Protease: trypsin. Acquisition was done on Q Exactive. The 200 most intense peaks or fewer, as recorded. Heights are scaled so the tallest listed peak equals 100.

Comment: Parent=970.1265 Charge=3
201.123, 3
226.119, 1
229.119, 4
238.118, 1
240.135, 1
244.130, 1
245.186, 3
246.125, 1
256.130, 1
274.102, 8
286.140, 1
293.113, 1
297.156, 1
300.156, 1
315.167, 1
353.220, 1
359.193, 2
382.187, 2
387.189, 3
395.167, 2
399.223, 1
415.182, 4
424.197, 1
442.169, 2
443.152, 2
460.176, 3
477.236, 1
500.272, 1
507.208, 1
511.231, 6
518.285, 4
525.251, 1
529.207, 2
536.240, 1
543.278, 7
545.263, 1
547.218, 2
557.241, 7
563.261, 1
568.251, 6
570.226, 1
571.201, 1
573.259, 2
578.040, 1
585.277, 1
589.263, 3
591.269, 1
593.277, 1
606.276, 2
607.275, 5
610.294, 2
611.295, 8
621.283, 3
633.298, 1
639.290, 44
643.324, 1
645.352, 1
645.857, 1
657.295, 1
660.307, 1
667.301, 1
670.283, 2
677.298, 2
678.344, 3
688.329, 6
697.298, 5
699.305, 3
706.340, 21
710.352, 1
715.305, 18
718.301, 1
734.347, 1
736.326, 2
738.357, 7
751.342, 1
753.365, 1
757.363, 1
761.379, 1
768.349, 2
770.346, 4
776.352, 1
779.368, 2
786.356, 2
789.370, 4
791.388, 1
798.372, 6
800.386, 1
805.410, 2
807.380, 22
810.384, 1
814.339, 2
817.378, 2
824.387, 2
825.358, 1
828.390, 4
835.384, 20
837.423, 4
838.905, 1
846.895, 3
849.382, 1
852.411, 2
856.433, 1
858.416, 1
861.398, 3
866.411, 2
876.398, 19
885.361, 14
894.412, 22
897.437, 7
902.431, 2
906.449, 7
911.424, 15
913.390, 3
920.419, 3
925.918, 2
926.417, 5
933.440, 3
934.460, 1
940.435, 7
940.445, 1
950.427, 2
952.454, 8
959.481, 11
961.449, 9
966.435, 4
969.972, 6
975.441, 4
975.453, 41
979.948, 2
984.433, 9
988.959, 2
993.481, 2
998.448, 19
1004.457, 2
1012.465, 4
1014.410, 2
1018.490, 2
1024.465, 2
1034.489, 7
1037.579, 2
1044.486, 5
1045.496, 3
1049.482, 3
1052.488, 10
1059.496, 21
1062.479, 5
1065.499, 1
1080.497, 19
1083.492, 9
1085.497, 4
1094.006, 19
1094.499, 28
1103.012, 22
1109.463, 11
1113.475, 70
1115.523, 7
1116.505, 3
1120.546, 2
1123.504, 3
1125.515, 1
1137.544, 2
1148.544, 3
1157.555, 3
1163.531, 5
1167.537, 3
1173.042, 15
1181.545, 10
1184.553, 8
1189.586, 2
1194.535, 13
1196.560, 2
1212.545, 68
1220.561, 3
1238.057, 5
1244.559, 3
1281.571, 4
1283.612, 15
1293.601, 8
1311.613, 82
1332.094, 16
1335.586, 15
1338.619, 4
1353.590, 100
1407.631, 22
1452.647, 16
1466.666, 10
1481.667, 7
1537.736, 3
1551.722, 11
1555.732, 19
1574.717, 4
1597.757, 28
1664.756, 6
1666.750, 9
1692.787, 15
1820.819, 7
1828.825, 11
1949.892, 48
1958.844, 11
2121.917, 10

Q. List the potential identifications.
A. VEADKYEYDVVPFHEGAPASWTGDLL
Match confidence: very strong

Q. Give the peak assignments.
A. a2 at 201.123 | internal-GAP at 226.119 | b2 at 229.119 | internal-PAS-H2O at 238.118 | internal-APA at 240.135 | internal-DK at 244.130 | y2 at 245.186 | internal-PAS at 256.130 | internal-TGD at 274.102 | internal-GDL at 286.140 | internal-YE at 293.113 | internal-GAPA at 297.156 | b3 at 300.156 | internal-ADK at 315.167 | internal-PFH at 382.187 | a4 at 387.189 | internal-HEGA at 395.167 | y4-H2O at 399.223 | b4 at 415.182 | internal-YDVV at 477.236 | y5-H2O at 500.272 | internal-EYDV at 507.208 | internal-PFHE at 511.231 | y5 at 518.285 | internal-DKYE at 536.240 | b5 at 543.278 | b9(2+) at 557.241 | internal-PFHEG at 568.251 | internal-YEYD at 571.201 | internal-PFHEGA at 639.290 | a6 at 678.344 | b6-H2O at 688.329 | b6 at 706.340 | y7 at 791.388 | b7-H2O at 817.378 | b7 at 835.384 | b14(2+) at 846.895 | b15(2+) at 911.424 | y9 at 959.481 | b17(2+) at 975.453 | b8 at 998.448 | b19(2+) at 1059.496 | b20-H2O(2+) at 1094.006 | b20-NH3(2+) at 1094.499 | b20(2+) at 1103.012 | b9 at 1113.475 | a10 at 1184.553 | b10-H2O at 1194.535 | b10 at 1212.545 | b22-NH3(2+) at 1238.057 | a11 at 1283.612 | b11-H2O at 1293.601 | b11 at 1311.613 | b13-H2O at 1537.736 | b13 at 1555.732 | y15 at 1597.757 | b14 at 1692.787 | b17 at 1949.892

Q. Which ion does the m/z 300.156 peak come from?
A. Peak m/z 300.156 -> b3: the first 3 residues (VEA), charge 1+.